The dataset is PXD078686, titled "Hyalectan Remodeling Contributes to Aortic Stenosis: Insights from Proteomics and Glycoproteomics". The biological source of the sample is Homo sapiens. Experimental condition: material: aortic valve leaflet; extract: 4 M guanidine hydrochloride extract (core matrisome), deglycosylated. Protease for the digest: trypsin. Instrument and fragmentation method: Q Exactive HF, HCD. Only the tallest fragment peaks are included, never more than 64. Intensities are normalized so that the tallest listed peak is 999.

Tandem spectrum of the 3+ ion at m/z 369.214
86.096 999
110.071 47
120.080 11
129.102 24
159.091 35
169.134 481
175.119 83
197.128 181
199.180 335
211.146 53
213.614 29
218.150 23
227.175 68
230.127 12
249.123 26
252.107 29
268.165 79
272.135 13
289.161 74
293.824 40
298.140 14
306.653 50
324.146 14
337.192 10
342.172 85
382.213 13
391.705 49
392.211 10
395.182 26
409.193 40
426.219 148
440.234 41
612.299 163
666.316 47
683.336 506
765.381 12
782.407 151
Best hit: ILPVAWHNR
Estimated probability: 99%
Modifications: none; Calculated mass: 1104.6192 Da; Share of listed intensity explained: 97%; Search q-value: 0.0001; Observed mass: 1104.620 Da; Order taken from the database: none
Matched peaks: 175.12: y1 | 289.16: y2 | 426.22: y3 | 213.61: y3^2 | 612.30: y4 | 306.65: y4^2 | 683.34: y5 | 342.17: y5^2 | 782.41: y6 | 391.71: y6^2 | 440.23: y7^2 | 293.82: y7^3 | 227.18: b2 | 272.14: y2-17 | 409.19: y3-17 | 298.14: y4-17^2 | 666.32: y5-17 | 765.38: y6-17 | 199.18: a2 | 169.13: internal PV-28 | 197.13: internal PV | 211.15: internal LP | 252.11: internal HN | 268.17: internal PVA | 324.15: internal WH | 395.18: internal AWH | 86.10: imm(L/I) | 110.07: imm(H) | 159.09: imm(W)